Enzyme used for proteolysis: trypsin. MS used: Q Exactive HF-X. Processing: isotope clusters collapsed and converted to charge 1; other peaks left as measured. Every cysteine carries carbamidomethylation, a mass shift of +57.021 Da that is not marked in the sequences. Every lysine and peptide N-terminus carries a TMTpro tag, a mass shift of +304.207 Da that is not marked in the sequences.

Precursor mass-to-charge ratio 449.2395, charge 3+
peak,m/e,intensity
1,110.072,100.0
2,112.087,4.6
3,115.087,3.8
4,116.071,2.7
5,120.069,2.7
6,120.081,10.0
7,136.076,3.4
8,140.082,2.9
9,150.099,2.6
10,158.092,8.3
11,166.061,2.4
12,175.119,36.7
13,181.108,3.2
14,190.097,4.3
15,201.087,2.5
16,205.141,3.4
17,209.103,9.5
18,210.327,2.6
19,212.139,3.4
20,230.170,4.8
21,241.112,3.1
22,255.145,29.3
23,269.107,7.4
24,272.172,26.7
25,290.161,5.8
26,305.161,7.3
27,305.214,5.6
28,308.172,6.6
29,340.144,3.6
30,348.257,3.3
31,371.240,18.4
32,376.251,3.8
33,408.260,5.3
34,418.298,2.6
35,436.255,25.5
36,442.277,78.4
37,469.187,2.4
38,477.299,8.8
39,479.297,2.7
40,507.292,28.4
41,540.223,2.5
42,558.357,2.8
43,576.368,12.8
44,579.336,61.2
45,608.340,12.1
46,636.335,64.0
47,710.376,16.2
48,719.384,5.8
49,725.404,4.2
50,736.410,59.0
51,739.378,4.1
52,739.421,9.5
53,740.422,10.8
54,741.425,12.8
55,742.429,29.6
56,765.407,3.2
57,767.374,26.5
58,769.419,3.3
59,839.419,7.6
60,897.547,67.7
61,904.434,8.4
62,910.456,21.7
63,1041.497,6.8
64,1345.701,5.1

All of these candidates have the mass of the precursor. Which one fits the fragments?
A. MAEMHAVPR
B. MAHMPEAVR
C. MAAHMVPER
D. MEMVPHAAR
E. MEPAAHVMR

Select A (MAEMHAVPR).

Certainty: 0.99
Assigned peaks: 110.072 immonium H | 112.087 immonium R-NH3 | 158.092 y1-NH3 | 175.119 y1 | 181.108 int. HA-CO | 201.087 int. AE | 209.103 int. HA | 241.112 int. MH-CO | 255.145 y2-NH3 | 269.107 int. MH | 272.172 y2 | 305.214 cleaved tag | 308.172 int. HAV | 340.144 int. MHA | 371.240 y3 | 408.260 a1 | 436.255 b1 | 442.277 y4 | 469.187 int. AEMH | 479.297 a2 | 507.292 b2 | 579.336 y5 | 608.340 a3 | 636.335 b3 | 710.376 y6 | 739.378 a4 | 767.374 b4 | 839.419 y7 | 904.434 b5 | 910.456 y8 | 1345.701 prec